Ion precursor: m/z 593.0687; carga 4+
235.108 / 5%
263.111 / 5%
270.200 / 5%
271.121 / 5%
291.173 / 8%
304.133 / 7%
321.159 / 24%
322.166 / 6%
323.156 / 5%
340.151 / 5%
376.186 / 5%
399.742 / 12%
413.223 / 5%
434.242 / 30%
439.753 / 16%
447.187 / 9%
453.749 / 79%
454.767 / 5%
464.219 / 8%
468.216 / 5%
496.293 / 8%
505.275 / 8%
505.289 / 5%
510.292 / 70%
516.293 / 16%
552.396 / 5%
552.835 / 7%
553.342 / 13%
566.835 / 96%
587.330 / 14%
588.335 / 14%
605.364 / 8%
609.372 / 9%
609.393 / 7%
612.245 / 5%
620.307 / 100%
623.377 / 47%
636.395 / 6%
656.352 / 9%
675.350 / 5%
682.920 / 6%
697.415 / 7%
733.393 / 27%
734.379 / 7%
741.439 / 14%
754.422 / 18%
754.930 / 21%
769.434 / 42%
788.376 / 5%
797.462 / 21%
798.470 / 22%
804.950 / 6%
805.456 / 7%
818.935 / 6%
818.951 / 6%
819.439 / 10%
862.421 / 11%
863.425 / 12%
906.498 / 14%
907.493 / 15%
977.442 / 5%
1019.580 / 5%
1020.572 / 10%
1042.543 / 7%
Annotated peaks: 321.159: y2; 434.242: y3; 505.275: y4; 620.307: y5; 733.393: y6; 862.421: y7; 977.442: y8; 656.352: b7; 769.434: b8; 906.498: b9; 453.749: b9^2; 1019.580: b10; 510.292: b10^2; 566.835: b11^2; 623.377: b12^2; 754.422: b14^2; 818.951: b15^2; 304.133: y2-17; 741.439: a8; 376.186: internal-IFD; 754.930: b14^2 13C; 863.425: y7 13C
Match: RLGANSGLHIIIFDEIDAIC[Propionamide]K
Est. probability: 99%
Modifications: propionamide on C20 | Calculated monoisotopic mass: 2368.2573 Da | Precursor error: -4.9 ppm | Bond coverage: 13 of 20 | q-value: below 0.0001 | Species: Homo sapiens

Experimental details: Organism: Homo sapiens. Pathological Tau was isolated from post-mortem brains of people with different tauopathies (Alzheimer disease, familial AD, chronic traumatic encephalopathy, corticobasal degeneration, Pick's disease, progressive supranuclear palsy, dementia with Lewy bodies) and healthy controls to map disease-specific post-translational modifications. This subset holds data-dependent acquisition runs of sarkosyl-insoluble Tau fractions from Alzheimer disease and chronic traumatic encephalopathy cases. Protease used: trypsin. Analysis was carried out on timsTOF Pro.